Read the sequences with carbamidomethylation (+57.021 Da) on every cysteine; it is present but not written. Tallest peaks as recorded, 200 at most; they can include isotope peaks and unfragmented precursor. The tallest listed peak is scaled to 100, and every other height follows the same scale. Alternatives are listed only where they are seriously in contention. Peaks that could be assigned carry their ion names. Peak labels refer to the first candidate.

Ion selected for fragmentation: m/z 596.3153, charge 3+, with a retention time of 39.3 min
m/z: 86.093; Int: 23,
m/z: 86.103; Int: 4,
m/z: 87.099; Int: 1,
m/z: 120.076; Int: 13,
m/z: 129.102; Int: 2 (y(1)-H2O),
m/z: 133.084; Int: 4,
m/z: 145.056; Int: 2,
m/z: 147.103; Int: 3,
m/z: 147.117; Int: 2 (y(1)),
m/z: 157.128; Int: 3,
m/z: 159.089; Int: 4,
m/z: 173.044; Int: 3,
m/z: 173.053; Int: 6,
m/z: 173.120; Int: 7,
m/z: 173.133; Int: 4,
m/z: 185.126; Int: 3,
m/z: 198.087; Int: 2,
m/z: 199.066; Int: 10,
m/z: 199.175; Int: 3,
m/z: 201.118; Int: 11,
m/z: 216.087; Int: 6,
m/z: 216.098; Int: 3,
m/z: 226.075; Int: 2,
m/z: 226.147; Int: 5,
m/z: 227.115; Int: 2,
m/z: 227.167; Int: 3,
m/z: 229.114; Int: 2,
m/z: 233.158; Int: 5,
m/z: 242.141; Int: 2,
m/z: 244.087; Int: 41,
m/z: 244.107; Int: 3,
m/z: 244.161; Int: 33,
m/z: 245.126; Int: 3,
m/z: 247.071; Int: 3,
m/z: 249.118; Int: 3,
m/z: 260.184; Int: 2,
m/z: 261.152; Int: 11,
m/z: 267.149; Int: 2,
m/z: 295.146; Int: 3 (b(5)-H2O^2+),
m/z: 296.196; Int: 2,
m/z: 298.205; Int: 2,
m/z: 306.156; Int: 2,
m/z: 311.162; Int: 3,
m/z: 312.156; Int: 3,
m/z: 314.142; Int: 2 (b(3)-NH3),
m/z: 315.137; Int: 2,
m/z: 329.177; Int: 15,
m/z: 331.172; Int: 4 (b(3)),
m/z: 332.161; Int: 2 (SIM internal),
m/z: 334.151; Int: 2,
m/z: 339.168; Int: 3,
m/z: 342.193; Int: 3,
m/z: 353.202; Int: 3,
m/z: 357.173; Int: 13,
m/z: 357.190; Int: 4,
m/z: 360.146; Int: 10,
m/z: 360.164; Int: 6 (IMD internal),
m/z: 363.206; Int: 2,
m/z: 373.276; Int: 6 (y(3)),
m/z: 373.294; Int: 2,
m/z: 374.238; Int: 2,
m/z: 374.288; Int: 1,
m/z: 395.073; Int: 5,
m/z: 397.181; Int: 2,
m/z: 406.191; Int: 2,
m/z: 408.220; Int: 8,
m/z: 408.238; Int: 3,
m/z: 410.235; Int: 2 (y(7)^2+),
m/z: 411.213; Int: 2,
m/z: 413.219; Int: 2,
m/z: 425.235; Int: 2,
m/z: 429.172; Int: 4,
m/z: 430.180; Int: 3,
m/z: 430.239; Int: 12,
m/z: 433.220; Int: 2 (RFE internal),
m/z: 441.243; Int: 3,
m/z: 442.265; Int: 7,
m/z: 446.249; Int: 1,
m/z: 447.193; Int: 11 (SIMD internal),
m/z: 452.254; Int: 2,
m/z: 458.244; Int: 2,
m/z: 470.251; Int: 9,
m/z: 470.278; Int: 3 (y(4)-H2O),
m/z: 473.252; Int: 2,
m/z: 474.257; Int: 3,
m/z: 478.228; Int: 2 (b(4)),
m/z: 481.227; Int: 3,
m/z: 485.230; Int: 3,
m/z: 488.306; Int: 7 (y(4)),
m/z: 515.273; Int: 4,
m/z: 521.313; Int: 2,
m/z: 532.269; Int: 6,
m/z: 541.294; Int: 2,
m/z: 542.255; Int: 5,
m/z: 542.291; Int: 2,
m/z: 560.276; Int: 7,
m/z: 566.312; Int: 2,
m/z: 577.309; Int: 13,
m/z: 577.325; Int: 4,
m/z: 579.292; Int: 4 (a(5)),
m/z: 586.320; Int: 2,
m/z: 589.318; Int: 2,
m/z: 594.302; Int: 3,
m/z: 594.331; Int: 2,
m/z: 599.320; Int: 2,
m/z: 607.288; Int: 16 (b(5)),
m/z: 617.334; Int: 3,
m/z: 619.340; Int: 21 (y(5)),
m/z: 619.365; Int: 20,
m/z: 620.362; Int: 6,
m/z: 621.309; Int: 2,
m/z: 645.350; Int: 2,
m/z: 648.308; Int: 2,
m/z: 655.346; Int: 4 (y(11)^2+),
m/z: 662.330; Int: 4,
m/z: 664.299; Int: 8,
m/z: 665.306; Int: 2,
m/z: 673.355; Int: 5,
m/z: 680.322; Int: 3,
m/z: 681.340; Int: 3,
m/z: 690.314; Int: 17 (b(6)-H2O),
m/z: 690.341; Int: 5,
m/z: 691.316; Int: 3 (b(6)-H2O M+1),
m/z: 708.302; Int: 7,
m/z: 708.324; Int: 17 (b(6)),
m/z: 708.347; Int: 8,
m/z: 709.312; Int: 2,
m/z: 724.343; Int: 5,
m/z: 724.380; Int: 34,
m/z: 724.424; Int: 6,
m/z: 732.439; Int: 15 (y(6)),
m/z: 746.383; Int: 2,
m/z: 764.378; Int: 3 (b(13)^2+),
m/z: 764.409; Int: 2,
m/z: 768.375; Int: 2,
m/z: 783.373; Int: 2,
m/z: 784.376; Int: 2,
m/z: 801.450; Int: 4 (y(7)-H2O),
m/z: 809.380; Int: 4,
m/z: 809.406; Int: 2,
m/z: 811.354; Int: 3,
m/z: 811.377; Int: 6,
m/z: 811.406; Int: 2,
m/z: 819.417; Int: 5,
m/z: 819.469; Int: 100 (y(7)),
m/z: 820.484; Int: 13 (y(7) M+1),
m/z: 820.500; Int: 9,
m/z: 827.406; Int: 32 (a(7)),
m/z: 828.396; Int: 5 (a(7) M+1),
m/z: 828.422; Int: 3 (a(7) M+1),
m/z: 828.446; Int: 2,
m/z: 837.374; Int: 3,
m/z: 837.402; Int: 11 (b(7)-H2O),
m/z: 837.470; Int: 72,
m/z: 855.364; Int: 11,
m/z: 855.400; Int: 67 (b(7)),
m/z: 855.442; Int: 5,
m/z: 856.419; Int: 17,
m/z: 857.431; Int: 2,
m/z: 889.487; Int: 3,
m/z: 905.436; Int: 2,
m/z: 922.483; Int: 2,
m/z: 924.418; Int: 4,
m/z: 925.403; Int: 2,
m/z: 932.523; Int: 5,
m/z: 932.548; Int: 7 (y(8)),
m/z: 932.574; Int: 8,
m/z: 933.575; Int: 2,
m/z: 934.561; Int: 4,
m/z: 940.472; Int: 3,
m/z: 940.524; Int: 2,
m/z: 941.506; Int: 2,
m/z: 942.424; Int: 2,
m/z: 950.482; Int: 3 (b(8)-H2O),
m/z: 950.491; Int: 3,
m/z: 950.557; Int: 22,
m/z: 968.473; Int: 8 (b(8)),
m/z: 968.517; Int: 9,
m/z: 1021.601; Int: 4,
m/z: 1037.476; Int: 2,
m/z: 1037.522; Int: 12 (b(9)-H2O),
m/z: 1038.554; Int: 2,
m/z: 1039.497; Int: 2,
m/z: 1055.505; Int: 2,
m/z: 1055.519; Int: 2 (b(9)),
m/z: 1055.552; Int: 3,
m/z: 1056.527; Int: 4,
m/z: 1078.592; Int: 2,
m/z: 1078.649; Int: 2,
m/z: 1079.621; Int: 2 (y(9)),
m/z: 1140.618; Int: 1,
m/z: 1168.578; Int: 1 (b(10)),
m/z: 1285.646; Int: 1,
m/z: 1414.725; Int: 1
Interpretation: SSRFETFISIMDILK
Match confidence: 99%
Could also be: none
Modifications: none
Chemical formula: C81H131N19O24S
Theoretical neutral mass: 1785.9335 Da
Cleavages seen: 12 of 14
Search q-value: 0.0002
Protein's organism: Helicobacter pylori
Neutral mass: 1785.924 Da
Residues the ladder does not order: S1-R3

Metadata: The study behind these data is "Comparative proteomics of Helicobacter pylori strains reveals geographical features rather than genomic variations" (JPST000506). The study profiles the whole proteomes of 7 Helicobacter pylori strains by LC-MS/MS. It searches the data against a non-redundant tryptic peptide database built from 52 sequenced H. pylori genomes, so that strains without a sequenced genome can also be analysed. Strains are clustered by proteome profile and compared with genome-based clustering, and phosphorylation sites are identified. Sample details: organism: Helicobacter pylori. Protein cleavage by trypsin.